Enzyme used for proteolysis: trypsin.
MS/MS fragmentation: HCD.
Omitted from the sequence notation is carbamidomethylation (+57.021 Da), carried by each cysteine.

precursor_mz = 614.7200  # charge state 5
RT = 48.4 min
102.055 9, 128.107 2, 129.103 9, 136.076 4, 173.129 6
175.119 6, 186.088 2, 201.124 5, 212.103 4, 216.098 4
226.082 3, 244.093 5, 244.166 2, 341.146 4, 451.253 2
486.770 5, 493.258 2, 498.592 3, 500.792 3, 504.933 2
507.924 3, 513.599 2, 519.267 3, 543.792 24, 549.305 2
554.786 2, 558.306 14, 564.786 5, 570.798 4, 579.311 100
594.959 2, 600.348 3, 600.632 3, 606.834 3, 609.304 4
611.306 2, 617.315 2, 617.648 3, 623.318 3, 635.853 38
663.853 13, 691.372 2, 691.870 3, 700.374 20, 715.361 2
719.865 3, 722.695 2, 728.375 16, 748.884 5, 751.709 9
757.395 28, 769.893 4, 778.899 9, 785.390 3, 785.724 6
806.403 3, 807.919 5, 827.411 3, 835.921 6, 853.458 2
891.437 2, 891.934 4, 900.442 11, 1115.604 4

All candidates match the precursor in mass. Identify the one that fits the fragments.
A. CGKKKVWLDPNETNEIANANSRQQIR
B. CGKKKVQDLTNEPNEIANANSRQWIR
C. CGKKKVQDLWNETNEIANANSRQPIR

Answer: A

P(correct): 99%
Assigned peaks:
ion	m/z
Imm-E	102.055
y1+	175.119
int. AN	186.088
int. PN	212.103
int. TN	216.098
int. NE-H2O	226.082
int. NE	244.093
int. PNE	341.146
y7++	451.253
y8++	486.770
b8++	500.792
y9++	543.792
b9-H2O++	549.305
b9++	558.306
y10-NH3++	570.798
y10++	579.311
b15+++	600.632
b10++	606.834
y11++	635.853
b11++	663.853
y12-H2O++	691.372
y12-H2O++ isotope	691.870
y12++	700.374
b12-NH3++	719.865
b12++	728.375
y13-NH3++	748.884
y13++	757.395
b13-H2O++	769.893
b13++	778.899
y14++	807.919
b14-NH3++	827.411
b14++	835.921
b15-H2O++	891.437
b15-NH3++	891.934
b15++	900.442
b9+	1115.604